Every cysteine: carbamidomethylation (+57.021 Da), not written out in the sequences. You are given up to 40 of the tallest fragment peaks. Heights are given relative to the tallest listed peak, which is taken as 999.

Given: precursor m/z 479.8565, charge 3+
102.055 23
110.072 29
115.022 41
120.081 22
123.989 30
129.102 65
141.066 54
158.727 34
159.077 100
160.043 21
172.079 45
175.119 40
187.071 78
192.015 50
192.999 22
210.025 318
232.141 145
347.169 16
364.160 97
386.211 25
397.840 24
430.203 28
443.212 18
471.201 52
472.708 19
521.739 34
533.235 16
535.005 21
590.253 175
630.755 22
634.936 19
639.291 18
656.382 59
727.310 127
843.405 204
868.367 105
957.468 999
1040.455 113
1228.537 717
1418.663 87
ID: DEVNETCGEGDGR
Probability: 90%
PTMs: only the fixed ones | Elemental formula: C53H84N18O27S | Error: +0.2 ppm | Bond coverage: 5 of 12 | Source protein: Arf-GAP with GTPase, ANK repeat and PH domain-containing protein 1 (AGAP1, Q9UPQ3) | Protein positions: 758-770 | Taxon: Homo sapiens | Residues whose order the peaks leave open: D1-C7, E9-G10
Ion assignments: [(102.055, "E immonium"), (175.119, "y1+"), (232.141, "y2+"), (347.169, "y3+"), (533.235, "y5+"), (590.253, "y6+")]

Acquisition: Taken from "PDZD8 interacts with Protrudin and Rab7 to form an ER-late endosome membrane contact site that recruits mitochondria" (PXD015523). This one is from Homo sapiens. DSP-crosslinked HCT116 lysates; antibody pull-down on protein G magnetic beads, on-column trypsin digestion, C18 StageTips; 50 cm PepMap column, 140 min gradient, Q Exactive Plus, data-dependent top-10 HCD; MaxQuant/Andromeda peak lists. Sample conditions: strain: HCT116; material: cells; treatment: DSP crosslinking; extract: immunoprecipitation, on-bead tryptic digest. Proteolytic enzyme: trypsin. For these measurements the instrument was Q Exactive Plus. Peaks come from MaxQuant's processed lists, in which most multiply charged fragments are given as 1+.